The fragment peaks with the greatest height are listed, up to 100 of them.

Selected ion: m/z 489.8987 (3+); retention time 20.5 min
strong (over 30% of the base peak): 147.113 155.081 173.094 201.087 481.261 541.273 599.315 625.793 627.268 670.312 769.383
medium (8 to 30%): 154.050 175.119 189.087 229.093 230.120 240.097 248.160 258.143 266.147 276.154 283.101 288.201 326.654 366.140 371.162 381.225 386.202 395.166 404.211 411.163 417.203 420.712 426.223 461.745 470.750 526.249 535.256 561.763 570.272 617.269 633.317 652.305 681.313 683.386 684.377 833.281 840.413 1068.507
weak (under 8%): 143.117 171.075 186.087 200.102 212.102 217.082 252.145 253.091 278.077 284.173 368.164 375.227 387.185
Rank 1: AEQANNAVEHQEK [0.99]
Chemical formula: C59H94N20O24
Calculated monoisotopic mass: 1466.6750 Da
Intensity explained: 55%
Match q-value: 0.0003
Measured neutral mass: 1466.674 Da
Specificity: one end was not made by the enzyme
Peak assignments:
  147.113 y1
  276.154 y2
  404.211 y3
  541.273 y4
  670.312 y5
  769.383 y6
  840.413 y7
  420.712 y7^2
  1068.507 y9
  570.272 y10^2
  201.087 b2
  258.143 y2-H2O
  386.202 y3-H2O
  387.185 y3-NH3
  652.305 y5-H2O
  326.654 y5-H2O^2
  526.249 y9-NH3^2
  561.763 y10-NH3^2
  625.793 y11-NH3^2
  173.094 a2
  186.087 internal AN
  200.102 internal QA
  229.093 internal NN
  395.166 internal EHQ

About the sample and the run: Source species: Arabidopsis thaliana. Enzymatic digestion was performed using trypsin.